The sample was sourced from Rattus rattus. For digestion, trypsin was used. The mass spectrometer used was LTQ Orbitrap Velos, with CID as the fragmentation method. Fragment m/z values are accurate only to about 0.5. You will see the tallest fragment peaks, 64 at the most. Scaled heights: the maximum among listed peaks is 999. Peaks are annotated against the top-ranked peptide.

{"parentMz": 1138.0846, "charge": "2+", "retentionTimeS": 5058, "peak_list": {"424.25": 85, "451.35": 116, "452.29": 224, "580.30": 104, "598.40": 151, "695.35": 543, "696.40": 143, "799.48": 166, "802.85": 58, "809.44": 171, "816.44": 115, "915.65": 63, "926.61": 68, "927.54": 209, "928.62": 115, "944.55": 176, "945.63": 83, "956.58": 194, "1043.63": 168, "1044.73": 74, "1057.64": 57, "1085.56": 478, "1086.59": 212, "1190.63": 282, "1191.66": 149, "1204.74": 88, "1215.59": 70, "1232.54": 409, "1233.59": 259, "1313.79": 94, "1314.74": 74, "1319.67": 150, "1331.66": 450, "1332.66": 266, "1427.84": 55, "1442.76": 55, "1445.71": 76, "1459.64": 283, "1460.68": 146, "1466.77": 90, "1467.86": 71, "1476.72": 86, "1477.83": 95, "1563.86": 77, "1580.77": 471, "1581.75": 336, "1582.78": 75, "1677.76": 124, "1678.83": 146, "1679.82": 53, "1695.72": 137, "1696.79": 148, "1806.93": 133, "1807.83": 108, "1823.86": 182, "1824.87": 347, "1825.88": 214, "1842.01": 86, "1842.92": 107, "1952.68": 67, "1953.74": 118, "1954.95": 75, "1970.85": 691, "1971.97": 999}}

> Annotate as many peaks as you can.
  451.35 y1
  598.40 y2
  816.44 y3
  944.55 y4
  1043.63 y5
  1190.63 y6
  1319.67 y7
  1466.77 y8
  1580.77 y9
  1695.72 y10
  1823.86 y11
  452.29 b1
  580.30 b2
  695.35 b3
  809.44 b4
  956.58 b5
  1085.56 b6
  1232.54 b7
  1331.66 b8
  1459.64 b9
  1677.76 b10
  1824.87 b11
  799.48 y3-NH3
  926.61 y4-H2O
  927.54 y4-NH3
  1563.86 y9-NH3
  1678.83 y10-NH3
  1215.59 b7-NH3
  1442.76 b9-NH3
  424.25 a1
  1057.64 a6
  1806.93 b11-H2O or y11-NH3
  696.40 b3 M+1
  928.62 y4-NH3 M+1
  945.63 y4 M+1
  1044.73 y5 M+1
  1086.59 b6 M+1
  1191.66 y6 M+1
  1233.59 b7 M+1
  1332.66 b8 M+1
  1460.68 b9 M+1
  1467.86 y8 M+1
  1581.75 y9 M+1
  1679.82 y10-NH3 M+1
  1696.79 y10 M+1
  1825.88 b11 M+1

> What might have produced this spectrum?
[+304.2054]-FQDNFEFVQW[+31.9898]FK[+304.2054]
Certainty: 90%

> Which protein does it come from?
Microtubule-associated protein RP/EB family member 1 (Mapre1, Q66HR2, Rattus norvegicus), residues 101 to 112.

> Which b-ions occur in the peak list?
b1, b2, b3, b4, b5, b6, b7, b8, b9, b10 and b11.

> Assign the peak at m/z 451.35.
The annotation at m/z 451.35 is y1, which stands for the last residue (K), charge 1+.